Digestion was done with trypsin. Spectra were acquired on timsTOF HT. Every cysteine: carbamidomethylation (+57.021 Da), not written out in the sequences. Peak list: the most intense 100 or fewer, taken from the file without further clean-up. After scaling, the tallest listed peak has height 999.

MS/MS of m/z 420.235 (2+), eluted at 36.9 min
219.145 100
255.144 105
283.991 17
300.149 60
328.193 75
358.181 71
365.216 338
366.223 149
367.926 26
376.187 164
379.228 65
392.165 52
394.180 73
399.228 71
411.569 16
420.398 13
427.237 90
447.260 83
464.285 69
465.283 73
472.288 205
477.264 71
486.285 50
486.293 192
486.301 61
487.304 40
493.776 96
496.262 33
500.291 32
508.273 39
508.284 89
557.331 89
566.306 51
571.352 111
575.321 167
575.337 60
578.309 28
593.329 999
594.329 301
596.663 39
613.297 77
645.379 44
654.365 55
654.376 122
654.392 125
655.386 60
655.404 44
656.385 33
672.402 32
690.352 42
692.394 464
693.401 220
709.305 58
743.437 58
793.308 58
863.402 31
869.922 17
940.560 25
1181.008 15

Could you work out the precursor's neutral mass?
That works out to 838.455 Da: (m/z − 1.00728) × 2.

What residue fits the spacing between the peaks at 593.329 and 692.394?
For a gap of 99.065, the match is valine (V), with residue mass 99.068.

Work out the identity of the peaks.
m/z 219.145: a2
m/z 358.181: b3-H2O
m/z 365.216: y3
m/z 366.223: y3 iso1
m/z 376.187: b3
m/z 447.260: y4-NH3
m/z 464.285: y4
m/z 575.321: y5-H2O
m/z 593.329: y5
m/z 594.329: y5 iso1
m/z 692.394: y6
m/z 693.401: y6 iso1

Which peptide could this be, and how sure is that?
FVEVFAK, firm, 98%

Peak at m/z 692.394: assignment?
The ion at m/z 692.394 is y6, corresponding to the last 6 residues (VEVFAK), charge 1+.

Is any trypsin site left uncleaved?
No.